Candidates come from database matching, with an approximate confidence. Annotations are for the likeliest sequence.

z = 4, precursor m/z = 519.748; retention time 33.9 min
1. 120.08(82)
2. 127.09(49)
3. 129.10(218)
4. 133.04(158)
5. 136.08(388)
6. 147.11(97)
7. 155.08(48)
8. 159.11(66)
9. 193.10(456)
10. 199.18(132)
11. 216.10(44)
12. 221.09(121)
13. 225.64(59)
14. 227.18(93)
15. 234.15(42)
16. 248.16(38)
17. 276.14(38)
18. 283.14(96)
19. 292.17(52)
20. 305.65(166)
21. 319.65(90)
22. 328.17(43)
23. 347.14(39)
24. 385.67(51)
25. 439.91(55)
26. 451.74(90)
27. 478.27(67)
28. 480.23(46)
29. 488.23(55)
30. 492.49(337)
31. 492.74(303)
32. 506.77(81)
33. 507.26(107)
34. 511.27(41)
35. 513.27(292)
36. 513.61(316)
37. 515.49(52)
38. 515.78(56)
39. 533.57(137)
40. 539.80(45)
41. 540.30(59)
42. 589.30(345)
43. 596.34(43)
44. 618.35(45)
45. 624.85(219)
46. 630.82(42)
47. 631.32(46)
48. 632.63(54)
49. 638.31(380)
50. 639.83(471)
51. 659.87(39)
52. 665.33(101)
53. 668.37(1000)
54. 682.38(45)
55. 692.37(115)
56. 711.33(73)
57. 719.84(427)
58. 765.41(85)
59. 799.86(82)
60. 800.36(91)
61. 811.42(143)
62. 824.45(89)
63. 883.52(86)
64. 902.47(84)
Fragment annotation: Imm-F 120.08; y(1)-H2O+ 129.10; Imm-C(cam) 133.04; Imm-Y 136.08; y(1)+ 147.11; y(2)+ 248.16; b(2)+ 292.17; b(5)++ 319.65; internal SVC[Carbamidomethyl] 347.14; y(7)++ 451.74; b(4)+ 478.27; y(11)+++ 480.23; y(8)-H2O++ 506.77; y(8)-NH3++ 507.26; prec-NH3++++ 515.49; y(12)+++ 533.57; y(9)++ 589.30; y(10)-H2O++ 630.82; y(10)-H2O++ M+1 631.32; y(10)++ 639.83; y(11)-NH3++ 711.33; y(11)++ 719.84; y(6)+ 765.41; y(12)++ 799.86; y(12)++ M+1 800.36; y(7)+ 902.47
Suggested sequence: YKSVC[Carbamidomethyl]C[Carbamidomethyl]TFQHFQELTK
P(correct): 0.99
Modified residues: carbamidomethylation on C5 and carbamidomethylation on C6
Molecular formula: C92H138N24O27S2
Intensity explained: 39%
Order not fixed by the main ion series: Y1-K2, S3-V4, F8-Q9, F11-L14

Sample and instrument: Sample conditions: run type: standard. Peptides were fragmented with HCD. These are synthetic peptides, not a digest.